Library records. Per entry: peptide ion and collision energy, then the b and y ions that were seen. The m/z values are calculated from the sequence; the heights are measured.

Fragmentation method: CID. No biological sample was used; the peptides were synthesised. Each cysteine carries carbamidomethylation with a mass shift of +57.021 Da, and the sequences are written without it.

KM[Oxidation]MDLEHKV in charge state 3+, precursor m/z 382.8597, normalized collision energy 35
{118.086, 2} y1+|{192.124, 10} y3++|{246.181, 11} y2+|{256.645, 3} y4++|{261.606, 2} b4++|{313.187, 100} y5++|{383.240, 3} y3+|{407.178, 1} b3+|
{436.221, 2} y7++|{451.199, 7} b7++|{509.738, 32} y8++|{512.283, 18} y4+|{515.246, 48} b8++|{522.205, 42} b4+|{635.289, 7} b5+|{740.394, 1} y6+|
{764.332, 2} b6+

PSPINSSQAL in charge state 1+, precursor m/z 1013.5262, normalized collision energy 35
{395.229, 6} b4+|{418.230, 1} y4+|{509.272, 12} b5+|{596.304, 9} b6+|{619.305, 8} y6+|{683.336, 4} b7+|{732.389, 1} y7+|{811.394, 27} b8+|
{829.441, 100} y8+|{882.432, 36} b9+|{916.473, 4} y9+

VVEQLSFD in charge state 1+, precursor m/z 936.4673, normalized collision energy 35
{456.245, 8} b4+|{481.229, 4} y4+|{569.329, 53} b5+|{609.288, 13} y5+|{656.361, 39} b6+|{738.330, 14} y6+|{803.430, 100} b7+

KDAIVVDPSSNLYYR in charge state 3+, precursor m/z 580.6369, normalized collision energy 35
{175.119, 2} y1+|{214.629, 5} b4++|{244.129, 2} b2+|{307.668, 2} y4++|{313.697, 5} b6++|{315.166, 2} b3+|{338.182, 21} y2+|{364.690, 4} y5++|
{371.211, 7} b7++|{408.206, 11} y6++|{419.737, 8} b8++|{428.250, 14} b4+|{451.722, 4} y7++|{463.253, 10} b9++|{500.248, 88} y8++|{501.246, 100} y3+|
{506.769, 14} b10++|{527.319, 31} b5+|{557.762, 32} y9++|{563.791, 41} b11++|{607.296, 17} y10++|{614.330, 20} y4+|{620.333, 55} b12++|{626.387, 41} b6+|
{656.830, 21} y11++|{701.864, 21} b13++|{713.372, 4} y12++|{728.373, 18} y5+|{741.414, 67} b7+|{748.891, 5} y13++|{783.396, 12} b14++|{806.404, 4} y14++|
{815.405, 12} y6+|{902.437, 6} y7+|{925.499, 8} b9+|{999.489, 8} y8+|{1012.531, 3} b10+|{1114.516, 3} y9+|{1126.574, 2} b11+

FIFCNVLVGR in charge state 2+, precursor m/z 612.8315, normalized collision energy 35
{175.119, 1} y1+|{232.140, 32} y2+|{261.160, 18} b2+|{272.184, 1} y5++|{331.209, 23} y3+|{408.228, 7} b3+|{409.221, 2} y7++|{444.293, 31} y4+|
{482.755, 84} y8++|{539.297, 6} y9++|{543.361, 8} y5+|{568.259, 9} b4+|{657.404, 18} y6+|{682.302, 3} b5+|{781.370, 16} b6+|{817.435, 25} y7+|
{894.454, 12} b7+|{964.503, 100} y8+|{993.523, 29} b8+|{1050.544, 4} b9+|{1077.587, 7} y9+

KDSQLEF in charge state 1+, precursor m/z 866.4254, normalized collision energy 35
{244.129, 2} b2+|{295.129, 2} y2+|{331.161, 7} b3+|{408.213, 2} y3+|{459.220, 9} b4+|{536.271, 6} y4+|{572.304, 36} b5+|{623.304, 5} y5+|
{701.346, 100} b6+

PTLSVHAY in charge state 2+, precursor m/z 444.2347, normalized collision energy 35
{182.081, 59} y1+|{199.108, 24} b2+|{253.118, 36} y2+|{312.192, 4} b3+|{318.179, 69} b6++|{345.184, 31} y6++|{353.698, 87} b7++|{390.177, 45} y3+|
{395.708, 8} y7++|{399.224, 100} b4+|{489.246, 14} y4+|{498.292, 27} b5+|{576.278, 50} y5+|{635.351, 28} b6+|{689.362, 93} y6+|{706.388, 14} b7+|
{790.409, 32} y7+

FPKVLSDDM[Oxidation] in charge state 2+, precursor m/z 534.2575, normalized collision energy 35
{166.053, 24} y1+|{245.128, 12} b2+|{281.080, 46} y2+|{373.223, 15} b3+|{394.221, 2} b7++|{396.107, 14} y3+|{451.735, 36} b8++|{460.723, 77} y8++|
{472.292, 28} b4+|{483.139, 86} y4+|{585.376, 100} b5+|{596.223, 24} y5+|{672.408, 25} b6+|{695.292, 19} y6+|{787.435, 53} b7+|{823.387, 33} y7+|
{902.462, 82} b8+|{920.439, 19} y8+

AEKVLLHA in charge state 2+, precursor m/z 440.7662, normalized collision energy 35
{201.087, 5} b2+|{227.114, 8} y2+|{329.182, 2} b3+|{340.198, 10} y3+|{340.726, 23} y6++|{396.242, 100} b7++|{405.248, 13} y7++|{428.250, 8} b4+|
{453.282, 9} y4+|{541.334, 3} b5+|{552.350, 19} y5+|{654.419, 8} b6+|{680.445, 11} y6+

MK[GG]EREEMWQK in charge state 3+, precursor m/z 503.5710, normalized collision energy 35
{147.113, 2} y1+|{275.171, 2} y2+|{296.649, 2} y4++|{330.168, 4} b4++|{374.186, 13} b2+|{394.690, 7} b5++|{459.211, 23} b6++|{461.251, 12} y3+|
{524.731, 11} b7++|{568.264, 100} y8++|{592.291, 12} y4+|{617.771, 26} b8++|{659.329, 4} b4+|{681.800, 32} b9++|{689.333, 91} y9++|{721.334, 5} y5+|
{788.372, 1} b5+|{850.376, 2} y6+|{917.415, 2} b6+|{1048.455, 5} b7+|{1234.534, 3} b8+

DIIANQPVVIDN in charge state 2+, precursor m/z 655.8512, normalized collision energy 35
{229.118, 11} b2+|{248.088, 29} y2+|{342.202, 14} b3+|{361.172, 53} y3+|{413.239, 16} b4+|{460.240, 38} y4+|{527.282, 23} b5+|{559.309, 4} y5+|
{752.394, 3} b7+|{784.420, 30} y7+|{851.462, 37} b8+|{898.463, 17} y8+|{950.531, 100} b9+|{969.500, 18} y9+|{1063.615, 63} b10+|{1082.584, 2} y10+|
{1178.642, 14} b11+